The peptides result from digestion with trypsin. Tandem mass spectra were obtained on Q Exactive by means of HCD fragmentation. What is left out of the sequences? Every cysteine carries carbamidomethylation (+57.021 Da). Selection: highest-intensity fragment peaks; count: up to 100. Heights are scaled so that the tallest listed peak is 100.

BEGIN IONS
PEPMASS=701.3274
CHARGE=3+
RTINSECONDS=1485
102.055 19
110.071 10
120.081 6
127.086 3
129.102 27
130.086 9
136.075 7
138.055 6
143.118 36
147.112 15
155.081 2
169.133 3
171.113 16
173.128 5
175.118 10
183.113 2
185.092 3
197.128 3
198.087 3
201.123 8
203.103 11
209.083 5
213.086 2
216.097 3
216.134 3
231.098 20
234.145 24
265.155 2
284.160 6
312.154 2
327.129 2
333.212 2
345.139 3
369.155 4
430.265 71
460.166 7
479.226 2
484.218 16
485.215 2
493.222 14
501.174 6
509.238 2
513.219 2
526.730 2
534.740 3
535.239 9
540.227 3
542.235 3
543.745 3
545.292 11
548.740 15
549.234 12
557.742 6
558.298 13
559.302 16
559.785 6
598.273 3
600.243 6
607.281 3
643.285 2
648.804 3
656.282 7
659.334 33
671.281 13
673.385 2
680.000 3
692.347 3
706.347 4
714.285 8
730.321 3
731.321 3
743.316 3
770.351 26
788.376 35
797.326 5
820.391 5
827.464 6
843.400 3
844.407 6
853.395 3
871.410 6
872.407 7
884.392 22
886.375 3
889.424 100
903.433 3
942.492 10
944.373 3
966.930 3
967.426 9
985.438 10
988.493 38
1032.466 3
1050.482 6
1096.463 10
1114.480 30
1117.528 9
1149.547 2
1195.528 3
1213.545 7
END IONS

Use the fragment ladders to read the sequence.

The 3+ precursor ion, m/z 701.3274, has neutral mass 2100.960 Da.

y ions: C-terminus first, starting mass water plus a proton (19.018):
y1 147.112: +128.094 = K
y2 234.145: +87.033 = S
y3 333.212: +99.067 = V
y4 430.265: +97.053 = P
y5 545.292: +115.027 = D
y6 659.334: +114.042 = N
y7 788.376: +129.042 = E
y8 889.424: +101.048 = T
y9 988.493: +99.069 = V
y10 1117.528: +129.035 = E
Delta mass, final y ion to intact peptide (MH+): 984.44 = a gap, left open

b ions, from the N-terminus, starting at a proton (1.007):
b2 171.113: +170.106 = tentatively A + V, or G + L/I, order unknown
b(n) 542.235: +371.122 = a gap, left open
b(n) 671.281: +129.046 = E
b(n) 770.351: +99.070 = V
b(n) 884.392: +114.041 = N
b(n) 985.438: +101.046 = T
b(n) 1114.480: +129.042 = E
b(n) 1213.545: +99.065 = V

These steps get as far as <gap 170.106><gap 371.122>EVNTEVTENDPVSK, leaving the gaps open.

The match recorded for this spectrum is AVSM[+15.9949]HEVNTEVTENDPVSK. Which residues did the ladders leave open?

170.106 Da is AV, whose residues add up to 170.106.
371.122 Da is SM[+15.9949]H, whose residues add up to 371.126.
Whole peptide: calculated 2100.963 Da, measured 2100.960.

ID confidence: almost certain, 99%
Assigned peaks:
889.424	y8
430.265	y4
988.493	y9
143.118	a2
788.376	y7
659.334	y6
1114.480	b10
129.102	y1-H2O
770.351	b7
234.145	y2
884.392	b8
231.098	internal-TE
102.055	immonium E
484.218	b9-H2O++
171.113	b2
548.740	b10-H2O++
147.112	y1
493.222	b9++
671.281	b6
549.234	b10-NH3++
203.103	internal-TE-CO
545.292	y5
110.071	immonium H
985.438	b9
1096.463	b10-H2O
130.086	y1-NH3
967.426	b9-H2O
1117.528	y10
201.123	internal-VT
1213.545	b11
460.166	internal-TEND
501.174	internal-SM[+15.9949]HE
871.410	y8-H2O
1050.482	b10-CH4SO
557.742	b10++
284.160	internal-PVS
173.128	internal-VT-CO
820.391	b8-CH4SO
706.347	b7-CH4SO
216.097	internal-NT
198.087	internal-NT-H2O
542.235	b5
598.273	b11-H2O++
345.139	internal-NTE
169.133	internal-PV-CO
607.281	b11++
216.134	y2-H2O
185.092	internal-DP-CO
1195.528	b11-H2O
197.128	internal-PV
183.113	internal-VT-H2O
213.086	internal-DP
1149.547	b11-CH4SO
333.212	y3
643.285	a6
312.154	internal-DPV
327.129	internal-NDP